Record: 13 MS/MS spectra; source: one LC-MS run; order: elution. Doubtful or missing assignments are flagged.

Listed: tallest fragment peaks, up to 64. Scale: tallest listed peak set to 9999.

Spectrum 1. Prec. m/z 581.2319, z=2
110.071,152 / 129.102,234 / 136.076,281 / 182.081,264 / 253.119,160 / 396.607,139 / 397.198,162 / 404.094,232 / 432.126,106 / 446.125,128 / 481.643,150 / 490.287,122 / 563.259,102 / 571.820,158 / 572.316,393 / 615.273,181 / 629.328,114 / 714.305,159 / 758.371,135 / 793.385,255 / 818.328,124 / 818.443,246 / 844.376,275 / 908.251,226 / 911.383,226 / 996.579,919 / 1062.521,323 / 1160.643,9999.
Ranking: no peptide assigned
Neutral mass: 1160.449 Da

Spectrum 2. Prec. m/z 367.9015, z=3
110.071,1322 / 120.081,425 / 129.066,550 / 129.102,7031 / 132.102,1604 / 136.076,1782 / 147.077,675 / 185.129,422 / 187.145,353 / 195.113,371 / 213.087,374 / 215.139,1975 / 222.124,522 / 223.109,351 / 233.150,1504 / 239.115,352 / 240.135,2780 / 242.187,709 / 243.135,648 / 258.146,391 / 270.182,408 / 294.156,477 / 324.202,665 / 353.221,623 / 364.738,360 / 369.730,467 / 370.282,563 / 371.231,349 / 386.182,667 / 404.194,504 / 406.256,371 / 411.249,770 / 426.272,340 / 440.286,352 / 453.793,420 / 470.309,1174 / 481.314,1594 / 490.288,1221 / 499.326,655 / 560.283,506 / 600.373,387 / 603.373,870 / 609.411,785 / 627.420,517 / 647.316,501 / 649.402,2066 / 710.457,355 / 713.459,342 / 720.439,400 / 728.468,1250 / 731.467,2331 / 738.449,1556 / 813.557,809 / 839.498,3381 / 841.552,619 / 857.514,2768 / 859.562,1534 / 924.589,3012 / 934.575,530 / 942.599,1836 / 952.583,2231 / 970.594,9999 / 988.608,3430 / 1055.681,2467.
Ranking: {"EIKKKLETL": "more likely than not", "IEKKLKETL": "less likely"}
Neutral mass: 1100.683 Da
Peak labels for the first candidate: 132.102 -> y1+ | 215.139 -> a2+ | 233.150 -> y2+ | 243.135 -> b2+ | 353.221 -> b3-H2O+ | 370.282 -> int. IKK | 371.231 -> b3+ | 426.272 -> b7-H2O++ | 481.314 -> b4-H2O+ | 499.326 -> b4+ | 603.373 -> y5+ | 609.411 -> b5-H2O+ | 627.420 -> b5+ | 713.459 -> y6-H2O+ | 731.467 -> y6+ | 841.552 -> y7-H2O+ | 859.562 -> y7+ | 942.599 -> a8+ | 952.583 -> b8-H2O+ | 970.594 -> b8+

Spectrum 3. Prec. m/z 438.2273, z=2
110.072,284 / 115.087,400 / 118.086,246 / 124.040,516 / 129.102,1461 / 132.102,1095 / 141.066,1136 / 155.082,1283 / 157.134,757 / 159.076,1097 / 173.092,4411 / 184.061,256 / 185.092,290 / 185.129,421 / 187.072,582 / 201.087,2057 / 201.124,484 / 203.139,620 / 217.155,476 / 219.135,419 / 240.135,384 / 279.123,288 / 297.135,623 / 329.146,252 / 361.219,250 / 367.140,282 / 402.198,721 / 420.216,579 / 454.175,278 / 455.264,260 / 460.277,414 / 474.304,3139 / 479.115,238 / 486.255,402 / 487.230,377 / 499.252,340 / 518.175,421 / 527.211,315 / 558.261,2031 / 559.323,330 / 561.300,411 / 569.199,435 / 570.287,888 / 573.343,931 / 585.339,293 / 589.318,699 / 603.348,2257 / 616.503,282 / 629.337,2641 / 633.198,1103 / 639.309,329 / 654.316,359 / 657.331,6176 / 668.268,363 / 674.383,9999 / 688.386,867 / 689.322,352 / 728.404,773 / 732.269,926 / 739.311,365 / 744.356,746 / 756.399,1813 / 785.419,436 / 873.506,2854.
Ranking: {"KASDPASSL": "highly likely"}
Precursor mass error: +0.5 ppm | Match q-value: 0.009 | Neutral mass: 874.440 Da
Peak labels: 132.102 -> y1+ | 201.124 -> y2-H2O+ | 219.135 -> y2+ | 402.198 -> b4+ | 499.252 -> b5+ | 570.287 -> b6+ | 639.309 -> b7-H2O+ | 657.331 -> b7+ | 744.356 -> b8+

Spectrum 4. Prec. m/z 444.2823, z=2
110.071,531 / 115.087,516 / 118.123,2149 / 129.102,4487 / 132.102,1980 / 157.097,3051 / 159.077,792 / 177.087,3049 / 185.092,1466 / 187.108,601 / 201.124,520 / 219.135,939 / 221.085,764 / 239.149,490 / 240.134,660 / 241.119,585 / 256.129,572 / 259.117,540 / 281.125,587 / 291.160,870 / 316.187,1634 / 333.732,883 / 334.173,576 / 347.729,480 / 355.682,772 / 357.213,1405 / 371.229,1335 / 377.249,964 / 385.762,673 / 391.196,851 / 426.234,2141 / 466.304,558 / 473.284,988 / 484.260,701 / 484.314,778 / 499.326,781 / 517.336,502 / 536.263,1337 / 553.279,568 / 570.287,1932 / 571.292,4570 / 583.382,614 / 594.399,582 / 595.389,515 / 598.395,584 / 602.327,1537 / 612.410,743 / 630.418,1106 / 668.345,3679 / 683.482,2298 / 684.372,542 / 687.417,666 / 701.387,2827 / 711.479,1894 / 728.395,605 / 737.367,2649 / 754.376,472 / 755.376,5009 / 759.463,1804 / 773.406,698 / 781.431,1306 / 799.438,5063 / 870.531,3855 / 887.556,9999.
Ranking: {"KEIKIVSA": "highly likely"}
Precursor mass error: +1.4 ppm | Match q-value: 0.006 | Neutral mass: 886.550 Da
Peak labels: 159.077 -> y2-H2O+ | 177.087 -> y2+ | 240.134 -> b2-H2O+ | 241.119 -> b2-NH3+ | 347.729 -> b6-NH3++ | 371.229 -> b3+ | 499.326 -> b4+ | 517.336 -> y5+ | 594.399 -> b5-H2O+ | 595.389 -> b5-NH3+ | 612.410 -> b5+ | 630.418 -> y6+ | 683.482 -> a6+ | 711.479 -> b6+ | 759.463 -> y7+ | 887.556 -> prec+
Likely interfering peptide: SPAKGEPSL, charge 2, m/z 443.24; its peaks: 132.102 -> y1+ | 185.092 -> b2+ | 219.135 -> y2+ | 256.129 -> b3+ | 316.187 -> y3+ | 570.287 -> b6+ | 701.387 -> y7+ | 754.376 -> b8+

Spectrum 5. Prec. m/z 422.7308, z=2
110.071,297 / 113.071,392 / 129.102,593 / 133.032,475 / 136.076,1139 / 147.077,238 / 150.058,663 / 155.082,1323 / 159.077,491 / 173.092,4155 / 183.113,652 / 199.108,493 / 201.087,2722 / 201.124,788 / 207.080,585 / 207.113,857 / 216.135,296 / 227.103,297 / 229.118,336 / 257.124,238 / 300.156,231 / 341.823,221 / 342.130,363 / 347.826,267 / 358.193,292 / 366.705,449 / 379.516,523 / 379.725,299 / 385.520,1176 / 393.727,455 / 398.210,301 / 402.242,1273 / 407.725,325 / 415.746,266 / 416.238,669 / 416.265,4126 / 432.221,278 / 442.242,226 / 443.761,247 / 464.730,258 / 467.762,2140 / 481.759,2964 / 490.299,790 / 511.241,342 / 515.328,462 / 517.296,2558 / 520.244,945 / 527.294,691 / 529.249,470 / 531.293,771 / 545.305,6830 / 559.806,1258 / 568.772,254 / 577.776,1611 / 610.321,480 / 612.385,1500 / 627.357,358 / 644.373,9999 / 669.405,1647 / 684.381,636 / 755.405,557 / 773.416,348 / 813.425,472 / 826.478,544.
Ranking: {"AEVEGRAL": "highly likely"}
Precursor mass error: +2.4 ppm | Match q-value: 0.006 | Neutral mass: 843.447 Da
Peak labels: 173.092 -> a2+ | 201.087 -> b2+ | 201.124 -> int. EV-CO | 229.118 -> int. EV | 300.156 -> b3+ | 416.265 -> y4+ | 442.242 -> int. VEGR | 527.294 -> y5-H2O+ | 545.305 -> y5+ | 644.373 -> y6+ | 755.405 -> y7-H2O+ | 773.416 -> y7+
Likely interfering peptide: LPEDEGHTRTL, charge 3, m/z 423.21; its peaks: 490.299 -> y4+ | 627.357 -> y5+ | 684.381 -> y6+ | 813.425 -> y7+

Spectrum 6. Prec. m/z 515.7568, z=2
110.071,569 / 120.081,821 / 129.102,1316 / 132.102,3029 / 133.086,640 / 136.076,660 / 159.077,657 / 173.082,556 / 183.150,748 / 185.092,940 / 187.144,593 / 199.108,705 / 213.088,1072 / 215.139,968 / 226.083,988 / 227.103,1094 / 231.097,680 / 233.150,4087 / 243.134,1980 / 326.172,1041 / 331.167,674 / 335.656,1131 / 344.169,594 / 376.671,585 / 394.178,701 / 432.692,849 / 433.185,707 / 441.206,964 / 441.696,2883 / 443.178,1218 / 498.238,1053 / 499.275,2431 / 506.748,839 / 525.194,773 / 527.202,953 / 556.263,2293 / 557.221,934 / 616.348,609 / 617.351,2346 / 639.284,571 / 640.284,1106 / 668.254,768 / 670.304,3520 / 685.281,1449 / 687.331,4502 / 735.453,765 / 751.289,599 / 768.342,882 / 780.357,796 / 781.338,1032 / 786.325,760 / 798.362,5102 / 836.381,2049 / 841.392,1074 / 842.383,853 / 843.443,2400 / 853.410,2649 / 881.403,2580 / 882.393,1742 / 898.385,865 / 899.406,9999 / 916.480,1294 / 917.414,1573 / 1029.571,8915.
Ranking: {"IPDTENQTL": "highly likely"}
Precursor mass error: +1.2 ppm | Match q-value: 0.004 | Neutral mass: 1029.499 Da
Peak labels: 132.102 -> y1+ | 183.150 -> a2+ | 185.092 -> int. PD-CO | 213.088 -> int. PD | 215.139 -> y2-H2O+ | 231.097 -> int. TE | 233.150 -> y2+ | 326.172 -> b3+ | 443.178 -> int. PDTE | 506.748 -> prec-H2O++ | 556.263 -> b5+ | 557.221 -> int. PDTEN | 670.304 -> b6+ | 685.281 -> int. PDTENQ | 687.331 -> y6-H2O+ | 780.357 -> b7-H2O+ | 781.338 -> b7-NH3+ | 798.362 -> b7+ | 881.403 -> b8-H2O+ | 899.406 -> b8+ | 917.414 -> y8+

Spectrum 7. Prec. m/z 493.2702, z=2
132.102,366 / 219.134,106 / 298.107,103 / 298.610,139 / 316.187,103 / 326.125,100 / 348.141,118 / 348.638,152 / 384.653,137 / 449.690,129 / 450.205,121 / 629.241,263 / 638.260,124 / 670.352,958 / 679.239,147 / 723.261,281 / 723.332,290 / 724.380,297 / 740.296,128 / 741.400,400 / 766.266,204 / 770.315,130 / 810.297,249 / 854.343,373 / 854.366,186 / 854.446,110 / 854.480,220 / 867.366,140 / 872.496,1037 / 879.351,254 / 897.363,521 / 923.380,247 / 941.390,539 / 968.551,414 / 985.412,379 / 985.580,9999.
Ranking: not identified
Neutral mass: 984.526 Da

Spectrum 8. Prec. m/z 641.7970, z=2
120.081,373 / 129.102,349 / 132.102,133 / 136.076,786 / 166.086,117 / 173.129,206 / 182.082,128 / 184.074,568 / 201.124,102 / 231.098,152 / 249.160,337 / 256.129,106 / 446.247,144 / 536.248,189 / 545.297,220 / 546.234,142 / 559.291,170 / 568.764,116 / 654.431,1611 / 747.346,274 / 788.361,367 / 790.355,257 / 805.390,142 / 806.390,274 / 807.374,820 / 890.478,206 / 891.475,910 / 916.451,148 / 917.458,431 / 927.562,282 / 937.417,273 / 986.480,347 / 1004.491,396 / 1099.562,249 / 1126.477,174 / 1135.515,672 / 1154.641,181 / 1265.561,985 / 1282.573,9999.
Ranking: {"RYTDRDFYF": "highly likely"}
Precursor mass error: +1.3 ppm | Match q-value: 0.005 | Neutral mass: 1281.579 Da
Peak labels: 120.081 -> imm F | 136.076 -> imm Y | 166.086 -> y1+ | 536.248 -> b4+ | 747.346 -> y5+ | 790.355 -> b6-NH3+ | 807.374 -> b6+ | 937.417 -> b7-NH3+ | 1126.477 -> y8+

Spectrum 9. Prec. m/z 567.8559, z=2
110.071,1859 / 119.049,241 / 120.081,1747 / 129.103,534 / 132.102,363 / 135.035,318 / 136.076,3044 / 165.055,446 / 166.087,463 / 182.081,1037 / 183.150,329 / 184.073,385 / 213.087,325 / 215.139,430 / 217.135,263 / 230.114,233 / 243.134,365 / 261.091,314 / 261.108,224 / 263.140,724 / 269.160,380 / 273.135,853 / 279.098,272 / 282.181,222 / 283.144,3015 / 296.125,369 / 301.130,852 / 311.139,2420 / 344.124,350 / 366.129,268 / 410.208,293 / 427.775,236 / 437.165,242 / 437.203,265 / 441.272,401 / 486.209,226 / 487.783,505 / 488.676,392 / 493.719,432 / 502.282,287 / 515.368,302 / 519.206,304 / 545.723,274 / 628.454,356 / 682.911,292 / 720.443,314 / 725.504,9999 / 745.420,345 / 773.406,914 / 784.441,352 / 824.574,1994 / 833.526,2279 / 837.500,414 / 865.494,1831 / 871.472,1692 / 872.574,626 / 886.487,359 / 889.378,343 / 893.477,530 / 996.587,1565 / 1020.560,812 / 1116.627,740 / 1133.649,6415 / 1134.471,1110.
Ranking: {"YFVPLVKRL": "almost certain"}
Precursor mass error: +1.0 ppm | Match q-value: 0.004 | Neutral mass: 1133.697 Da
Peak labels: 120.081 -> imm F | 132.102 -> y1+ | 136.076 -> imm Y | 283.144 -> a2+ | 311.139 -> b2+ | 410.208 -> b3+ | 515.368 -> y4+ | 628.454 -> y5+ | 725.504 -> y6+ | 824.574 -> y7+

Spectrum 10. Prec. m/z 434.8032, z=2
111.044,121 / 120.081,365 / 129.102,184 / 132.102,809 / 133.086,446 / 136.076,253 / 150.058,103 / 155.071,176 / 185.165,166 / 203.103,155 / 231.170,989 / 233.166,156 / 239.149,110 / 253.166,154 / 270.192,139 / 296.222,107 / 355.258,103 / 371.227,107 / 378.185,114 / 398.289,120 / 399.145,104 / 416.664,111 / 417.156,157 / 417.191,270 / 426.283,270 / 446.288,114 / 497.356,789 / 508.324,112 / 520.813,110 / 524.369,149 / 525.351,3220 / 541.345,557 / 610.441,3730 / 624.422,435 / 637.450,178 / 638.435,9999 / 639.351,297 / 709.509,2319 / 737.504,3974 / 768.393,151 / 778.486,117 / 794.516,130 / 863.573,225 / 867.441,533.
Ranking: {"IRGVVIVL": "highly likely"}
Precursor mass error: +1.5 ppm | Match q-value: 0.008 | Neutral mass: 867.592 Da
Peak labels: 132.102 -> y1+ | 231.170 -> y2+ | 253.166 -> b2-NH3+ | 270.192 -> b2+ | 398.289 -> a4+ | 426.283 -> b4+ | 497.356 -> a5+ | 508.324 -> b5-NH3+ | 525.351 -> b5+ | 610.441 -> a6+ | 638.435 -> b6+ | 709.509 -> a7+ | 737.504 -> b7+

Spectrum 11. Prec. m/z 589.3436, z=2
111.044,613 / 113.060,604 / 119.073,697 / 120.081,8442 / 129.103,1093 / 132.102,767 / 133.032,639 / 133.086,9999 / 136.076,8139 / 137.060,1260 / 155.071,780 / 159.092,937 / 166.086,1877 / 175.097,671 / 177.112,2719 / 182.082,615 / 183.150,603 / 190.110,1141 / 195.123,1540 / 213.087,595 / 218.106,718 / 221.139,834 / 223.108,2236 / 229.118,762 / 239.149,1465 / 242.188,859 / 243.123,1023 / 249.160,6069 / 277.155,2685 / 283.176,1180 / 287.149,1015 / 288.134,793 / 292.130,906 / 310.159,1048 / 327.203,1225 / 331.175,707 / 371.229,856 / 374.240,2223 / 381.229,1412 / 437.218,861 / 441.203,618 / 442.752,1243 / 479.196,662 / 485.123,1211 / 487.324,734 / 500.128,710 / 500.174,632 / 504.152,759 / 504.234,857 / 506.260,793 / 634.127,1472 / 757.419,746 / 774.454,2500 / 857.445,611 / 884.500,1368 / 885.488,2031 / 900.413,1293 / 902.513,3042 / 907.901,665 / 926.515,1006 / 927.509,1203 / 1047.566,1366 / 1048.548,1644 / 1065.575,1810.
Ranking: no peptide assigned
Neutral mass: 1176.673 Da

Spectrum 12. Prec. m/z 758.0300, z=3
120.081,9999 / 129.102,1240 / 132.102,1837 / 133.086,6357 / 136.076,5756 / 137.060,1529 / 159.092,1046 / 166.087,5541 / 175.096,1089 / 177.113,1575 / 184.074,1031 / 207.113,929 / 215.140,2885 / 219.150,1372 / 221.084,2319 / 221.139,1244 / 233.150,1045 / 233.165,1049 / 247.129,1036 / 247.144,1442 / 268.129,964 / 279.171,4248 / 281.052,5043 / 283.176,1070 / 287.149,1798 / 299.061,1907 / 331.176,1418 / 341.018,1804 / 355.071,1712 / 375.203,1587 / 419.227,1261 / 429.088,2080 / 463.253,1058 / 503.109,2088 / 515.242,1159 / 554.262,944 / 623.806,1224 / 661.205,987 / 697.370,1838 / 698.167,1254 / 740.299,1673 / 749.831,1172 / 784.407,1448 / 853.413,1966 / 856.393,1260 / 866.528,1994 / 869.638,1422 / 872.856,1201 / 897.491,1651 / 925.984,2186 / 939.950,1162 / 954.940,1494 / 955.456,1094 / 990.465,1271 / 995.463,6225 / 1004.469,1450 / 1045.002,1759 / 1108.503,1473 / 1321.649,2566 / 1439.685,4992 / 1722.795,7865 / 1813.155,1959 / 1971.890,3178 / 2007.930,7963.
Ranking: unknown
Neutral mass: 2271.068 Da

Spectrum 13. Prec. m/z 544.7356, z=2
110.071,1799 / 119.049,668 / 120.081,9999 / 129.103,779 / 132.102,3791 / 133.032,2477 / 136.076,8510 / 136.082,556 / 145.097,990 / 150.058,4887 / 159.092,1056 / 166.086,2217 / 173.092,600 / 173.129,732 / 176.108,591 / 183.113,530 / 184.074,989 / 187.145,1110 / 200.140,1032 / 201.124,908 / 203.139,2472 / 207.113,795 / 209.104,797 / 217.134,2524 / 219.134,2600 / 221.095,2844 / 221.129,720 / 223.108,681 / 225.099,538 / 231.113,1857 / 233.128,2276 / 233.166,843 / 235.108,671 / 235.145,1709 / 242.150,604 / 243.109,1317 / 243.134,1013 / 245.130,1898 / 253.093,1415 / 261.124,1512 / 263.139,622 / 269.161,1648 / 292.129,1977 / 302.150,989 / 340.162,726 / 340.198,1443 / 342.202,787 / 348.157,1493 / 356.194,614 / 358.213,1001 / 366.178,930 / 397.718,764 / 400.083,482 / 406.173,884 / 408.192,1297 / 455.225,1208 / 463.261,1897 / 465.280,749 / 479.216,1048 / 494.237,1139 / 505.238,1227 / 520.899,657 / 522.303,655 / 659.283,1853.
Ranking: no peptide assigned
Neutral mass: 1087.457 Da

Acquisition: The sample analysed here came from Homo sapiens. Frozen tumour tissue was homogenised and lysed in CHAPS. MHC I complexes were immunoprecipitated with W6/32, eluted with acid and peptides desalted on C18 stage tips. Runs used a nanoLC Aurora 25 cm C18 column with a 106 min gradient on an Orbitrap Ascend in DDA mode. Peptides analyzed as is, no protease digest. The instrument in this experiment was Orbitrap Ascend.